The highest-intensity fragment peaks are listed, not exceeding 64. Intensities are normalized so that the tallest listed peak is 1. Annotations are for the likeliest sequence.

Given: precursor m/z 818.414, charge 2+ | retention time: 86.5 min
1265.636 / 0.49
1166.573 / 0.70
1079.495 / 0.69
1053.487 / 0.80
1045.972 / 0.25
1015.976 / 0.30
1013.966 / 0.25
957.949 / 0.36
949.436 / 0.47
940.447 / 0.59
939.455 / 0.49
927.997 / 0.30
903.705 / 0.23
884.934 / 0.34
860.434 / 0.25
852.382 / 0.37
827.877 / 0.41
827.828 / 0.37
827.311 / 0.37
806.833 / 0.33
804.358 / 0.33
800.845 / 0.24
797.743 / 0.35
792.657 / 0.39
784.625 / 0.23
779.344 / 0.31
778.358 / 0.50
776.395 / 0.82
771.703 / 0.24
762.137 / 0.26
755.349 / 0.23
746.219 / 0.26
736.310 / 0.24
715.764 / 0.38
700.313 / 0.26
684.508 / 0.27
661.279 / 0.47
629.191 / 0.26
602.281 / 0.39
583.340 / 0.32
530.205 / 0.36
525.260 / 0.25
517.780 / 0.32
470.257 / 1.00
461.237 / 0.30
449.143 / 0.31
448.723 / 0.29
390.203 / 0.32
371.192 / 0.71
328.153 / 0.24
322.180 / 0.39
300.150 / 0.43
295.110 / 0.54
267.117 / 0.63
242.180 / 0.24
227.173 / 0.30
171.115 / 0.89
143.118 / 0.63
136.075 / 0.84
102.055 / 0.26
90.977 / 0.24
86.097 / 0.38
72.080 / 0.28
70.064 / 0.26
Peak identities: y2+ +FR at 322.180, y6+ at 776.395, y7+ +Y at 939.455, y8+ +N at 1053.487, y9+ +L at 1166.573, y10+ +V at 1265.636, b2+ +AV at 171.115, b3+ +E at 300.150, b4+ +A at 371.192, b5+ +V at 470.257, b6+ +L at 583.340, b8+ +NY at 860.434, a2+ at 143.118, internal-PLEDF at 602.281, P immonium at 70.064, V immonium at 72.080, L/I immonium at 86.097, E immonium at 102.055, Y immonium at 136.075
Plausible peptides:
1) AVEAVLNYPLEDFR (0.90)
Intensity explained: 40% | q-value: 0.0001 | Protein match: Uncharacterized protein (HFX_5272, I3RA43) | Residues: 91-104 | Species: Haloferax mediterranei | Measured neutral mass: 1634.813 Da | Residues whose order the peaks leave open: A1-V2, P9-D12, F13-R14

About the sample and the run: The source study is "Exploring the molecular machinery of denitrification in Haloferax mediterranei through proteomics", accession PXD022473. The sample is from Haloferax mediterranei ATCC 33500. Conditions of this sample: strain: R-4 (ATCC 33500); material: membrane fraction (detergent micelles); genotype: wild type; treatment: anaerobic with 50 mM nitrate (denitrifying); time: 6 days anaerobic incubation; medium: 20% salt water with 0.5% yeast extract; extract: Triton X-100 solubilised membrane proteins; method: reversed-phase peptide LC, positive ESI QTOF, Auto MS/MS. enzyme=trypsin. The technique used to fragment the peptides was CID.